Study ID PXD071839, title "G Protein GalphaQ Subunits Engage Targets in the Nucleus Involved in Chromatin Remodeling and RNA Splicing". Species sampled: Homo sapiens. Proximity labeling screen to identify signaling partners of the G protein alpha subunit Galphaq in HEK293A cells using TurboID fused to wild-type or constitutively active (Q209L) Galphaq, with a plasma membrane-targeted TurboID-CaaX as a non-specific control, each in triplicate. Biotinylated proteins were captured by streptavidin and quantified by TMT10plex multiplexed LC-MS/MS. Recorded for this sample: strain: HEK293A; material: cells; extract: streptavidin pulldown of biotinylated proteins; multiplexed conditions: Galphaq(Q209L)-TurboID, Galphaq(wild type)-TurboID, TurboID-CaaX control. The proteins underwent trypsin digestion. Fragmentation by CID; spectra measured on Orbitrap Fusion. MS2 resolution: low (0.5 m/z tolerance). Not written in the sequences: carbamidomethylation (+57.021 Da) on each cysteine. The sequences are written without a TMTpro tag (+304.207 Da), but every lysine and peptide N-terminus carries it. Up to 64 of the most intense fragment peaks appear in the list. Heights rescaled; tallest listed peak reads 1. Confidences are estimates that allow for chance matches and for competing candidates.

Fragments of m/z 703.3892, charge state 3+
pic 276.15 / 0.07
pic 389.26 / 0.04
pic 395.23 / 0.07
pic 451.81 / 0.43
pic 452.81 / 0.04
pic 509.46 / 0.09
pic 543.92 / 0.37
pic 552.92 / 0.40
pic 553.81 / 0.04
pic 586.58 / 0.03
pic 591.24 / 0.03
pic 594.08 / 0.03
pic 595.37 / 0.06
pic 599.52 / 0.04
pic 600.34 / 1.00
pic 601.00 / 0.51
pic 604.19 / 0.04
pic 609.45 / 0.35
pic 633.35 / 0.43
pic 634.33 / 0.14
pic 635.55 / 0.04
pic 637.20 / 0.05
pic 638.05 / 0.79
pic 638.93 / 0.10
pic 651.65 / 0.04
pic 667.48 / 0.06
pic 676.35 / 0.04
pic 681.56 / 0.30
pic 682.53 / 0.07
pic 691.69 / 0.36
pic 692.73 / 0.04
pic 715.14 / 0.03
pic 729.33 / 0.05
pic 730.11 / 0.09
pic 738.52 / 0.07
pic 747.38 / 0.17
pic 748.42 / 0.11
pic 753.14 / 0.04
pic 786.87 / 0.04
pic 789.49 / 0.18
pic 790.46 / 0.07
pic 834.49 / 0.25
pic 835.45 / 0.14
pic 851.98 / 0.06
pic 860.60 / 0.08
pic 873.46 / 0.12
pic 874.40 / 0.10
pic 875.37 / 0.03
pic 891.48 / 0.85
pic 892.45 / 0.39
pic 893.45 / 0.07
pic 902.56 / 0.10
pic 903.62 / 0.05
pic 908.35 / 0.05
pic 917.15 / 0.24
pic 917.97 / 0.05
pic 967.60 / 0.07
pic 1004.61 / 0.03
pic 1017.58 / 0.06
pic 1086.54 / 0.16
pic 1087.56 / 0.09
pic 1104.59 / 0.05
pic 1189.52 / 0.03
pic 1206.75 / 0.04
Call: LEELIDSLGSNPFLTR
Est. probability: 99%
Modified residues: only the fixed ones; Formula: C88[13C]7H155N21[15N]2O30; Explained intensity: 74%; Cleavages seen: 13 of 15; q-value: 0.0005; Neutral mass: 2107.146 Da; Stretches of unproven order: L1-E3
Fragment matches: 276.15: y2; 389.26: y3; 451.81: b5^2; 509.46: b6^2; 552.92: b7^2; 600.34: b8-H2O^2; 609.45: b8^2; 633.35: y5; 634.33: y5 isotope; 638.05: b9^2; 676.35: b3; 681.56: b10^2; 738.52: b11^2; 747.38: y6; 748.42: y6 isotope; 786.87: b12^2; 789.49: b4; 790.46: b4 isotope; 834.49: y7; 835.45: y7 isotope; 860.60: b13^2; 873.46: y8-H2O; 891.48: y8; 892.45: y8 isotope; 902.56: b5; 903.62: b5 isotope; 917.15: b14^2; 967.60: b15^2; 1004.61: y9; 1017.58: b6; 1086.54: b7-H2O; 1087.56: b7-H2O isotope; 1104.59: b7; 1206.75: y11